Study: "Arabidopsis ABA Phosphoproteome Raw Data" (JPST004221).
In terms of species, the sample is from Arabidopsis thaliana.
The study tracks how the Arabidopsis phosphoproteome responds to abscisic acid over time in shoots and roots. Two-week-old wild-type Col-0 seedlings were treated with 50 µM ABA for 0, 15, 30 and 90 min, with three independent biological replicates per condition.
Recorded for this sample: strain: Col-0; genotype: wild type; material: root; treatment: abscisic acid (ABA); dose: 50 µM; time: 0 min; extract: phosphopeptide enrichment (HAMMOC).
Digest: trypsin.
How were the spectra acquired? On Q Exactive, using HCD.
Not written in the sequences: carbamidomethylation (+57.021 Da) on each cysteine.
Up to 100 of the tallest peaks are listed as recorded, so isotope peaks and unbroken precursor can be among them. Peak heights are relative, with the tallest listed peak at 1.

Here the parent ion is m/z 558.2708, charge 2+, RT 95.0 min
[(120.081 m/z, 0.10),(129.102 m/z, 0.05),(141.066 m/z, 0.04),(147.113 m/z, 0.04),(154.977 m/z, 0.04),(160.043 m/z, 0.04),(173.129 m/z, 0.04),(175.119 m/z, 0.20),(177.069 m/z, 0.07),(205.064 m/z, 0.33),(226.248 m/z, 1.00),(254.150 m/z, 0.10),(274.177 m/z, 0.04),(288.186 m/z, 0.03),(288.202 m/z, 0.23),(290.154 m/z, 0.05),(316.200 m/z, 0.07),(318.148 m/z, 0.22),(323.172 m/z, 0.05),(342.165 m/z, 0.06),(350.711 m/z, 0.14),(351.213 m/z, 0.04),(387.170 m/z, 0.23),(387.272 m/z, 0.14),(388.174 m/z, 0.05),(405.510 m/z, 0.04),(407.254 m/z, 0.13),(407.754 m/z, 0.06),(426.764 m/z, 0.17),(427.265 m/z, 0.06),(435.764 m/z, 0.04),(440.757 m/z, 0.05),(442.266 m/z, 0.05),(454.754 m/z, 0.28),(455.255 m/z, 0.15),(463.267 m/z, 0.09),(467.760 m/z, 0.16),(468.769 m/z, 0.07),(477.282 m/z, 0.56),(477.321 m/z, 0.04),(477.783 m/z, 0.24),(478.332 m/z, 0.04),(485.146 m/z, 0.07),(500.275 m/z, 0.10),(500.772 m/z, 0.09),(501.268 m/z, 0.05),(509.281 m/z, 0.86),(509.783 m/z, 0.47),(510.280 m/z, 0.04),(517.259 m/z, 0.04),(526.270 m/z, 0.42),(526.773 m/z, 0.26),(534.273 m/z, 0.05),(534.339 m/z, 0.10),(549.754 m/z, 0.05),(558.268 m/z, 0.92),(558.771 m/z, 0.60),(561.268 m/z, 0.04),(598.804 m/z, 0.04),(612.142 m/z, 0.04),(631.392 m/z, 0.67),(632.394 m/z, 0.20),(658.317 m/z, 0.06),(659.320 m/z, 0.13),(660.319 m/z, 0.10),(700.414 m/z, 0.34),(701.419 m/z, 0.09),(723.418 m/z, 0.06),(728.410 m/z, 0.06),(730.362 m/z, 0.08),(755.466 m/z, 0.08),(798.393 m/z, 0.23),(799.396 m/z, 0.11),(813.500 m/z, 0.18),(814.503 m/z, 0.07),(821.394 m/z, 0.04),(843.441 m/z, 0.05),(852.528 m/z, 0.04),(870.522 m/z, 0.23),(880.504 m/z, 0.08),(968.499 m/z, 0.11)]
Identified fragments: 175.119 y1, 288.202 y2, 387.272 y3, 534.339 y4, 631.392 y5, 316.200 y5++, 798.393 y6, 968.499 y8, 205.064 b2, 318.148 b3, 485.146 b4, 700.414 y6-H3PO4, 350.711 y6-H3PO4++, 813.500 y7-H3PO4, 407.254 y7-H3PO4++, 870.522 y8-H3PO4, 435.764 y8-H3PO4++, 141.066 b2-CH4SO, 254.150 b3-CH4SO, 387.170 b4-H3PO4, 730.362 b7-H3PO4, 843.441 b8-H3PO4, 177.069 a2, 290.154 a3, 509.281 parent-H3PO4++, 526.270 parent-CH4SO++, 549.754 parent-NH3++, 558.268 parent++, 120.081 immonium F, 351.213 y6-H3PO4++ isotope, 388.174 b4-H3PO4 isotope, 407.754 y7-H3PO4++ isotope, 509.783 parent-H3PO4++ isotope, 510.280 parent-H3PO4++ 2nd isotope, 526.773 parent-CH4SO++ isotope, 558.771 parent++ isotope, 632.394 y5 isotope, 701.419 y6-H3PO4 isotope, 799.396 y6 isotope, 814.503 y7-H3PO4 isotope
ID: M(+15.99)GLS(+79.97)PFVLR
Est. probability: 0.99
PTMs: oxidation on M1 and phosphorylation on S4; Elemental formula: C47H79N12O15PS; Monoisotopic mass: 1114.5246 Da; Matched intensity: 65%; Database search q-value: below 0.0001; Neutral mass: 1114.527 Da